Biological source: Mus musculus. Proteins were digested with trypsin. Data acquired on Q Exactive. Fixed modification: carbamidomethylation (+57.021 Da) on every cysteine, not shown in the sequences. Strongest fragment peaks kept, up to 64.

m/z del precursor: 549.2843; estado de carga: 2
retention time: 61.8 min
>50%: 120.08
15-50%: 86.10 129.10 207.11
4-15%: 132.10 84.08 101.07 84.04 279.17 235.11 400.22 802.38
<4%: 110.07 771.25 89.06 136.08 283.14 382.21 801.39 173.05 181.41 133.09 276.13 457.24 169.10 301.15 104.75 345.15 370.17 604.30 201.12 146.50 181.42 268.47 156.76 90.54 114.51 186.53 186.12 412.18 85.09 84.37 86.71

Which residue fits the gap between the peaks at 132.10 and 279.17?
Gap: 147.07 | Match: phenylalanine (F) | Residue mass: 147.07

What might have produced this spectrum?
DGKVGFQSFL [99%]

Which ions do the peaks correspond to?
immonium Q-NH3 at 84.04; immonium K-NH3 at 84.08; immonium K-NH3 M+1 at 85.09; immonium L/I at 86.10; immonium Q at 101.07; immonium F at 120.08; y1 at 132.10; b2 at 173.05; int. GK at 186.12; int. SF-CO at 207.11; int. SF at 235.11; int. FQ at 276.13; y2 at 279.17; b3-H2O at 283.14; b3 at 301.15; b4-H2O at 382.21; b4 at 400.22; b5 at 457.24; b8-H2O at 801.39

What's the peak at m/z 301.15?
The ion b3 accounts for m/z 301.15: the first 3 residues (DGK), charge 1+.

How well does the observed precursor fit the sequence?
Calculated m/z 549.2849 implies an error of -1.1 ppm.

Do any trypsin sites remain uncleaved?
1: after K3.